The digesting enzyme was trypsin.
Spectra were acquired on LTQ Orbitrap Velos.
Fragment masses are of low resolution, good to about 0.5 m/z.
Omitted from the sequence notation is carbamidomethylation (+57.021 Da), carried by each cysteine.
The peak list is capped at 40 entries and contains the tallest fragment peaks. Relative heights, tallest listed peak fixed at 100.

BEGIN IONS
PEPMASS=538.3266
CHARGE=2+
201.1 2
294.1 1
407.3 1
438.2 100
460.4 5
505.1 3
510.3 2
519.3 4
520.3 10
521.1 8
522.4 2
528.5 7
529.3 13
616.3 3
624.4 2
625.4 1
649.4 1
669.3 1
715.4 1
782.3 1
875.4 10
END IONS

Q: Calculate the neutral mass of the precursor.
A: 1074.639 Da, obtained as 2 × (m/z − 1.00728).

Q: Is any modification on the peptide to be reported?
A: Yes, record a heavy SILAC label on R9.

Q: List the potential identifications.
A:
1. LSPEELLLR(+6.02)	99%

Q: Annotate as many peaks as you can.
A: 294.1 = y2; 407.3 = y3; 520.3 = y4; 875.4 = y7; 438.2 = y7++; 201.1 = b2; 669.3 = b6; 782.3 = b7; 529.3 = precursor-H2O++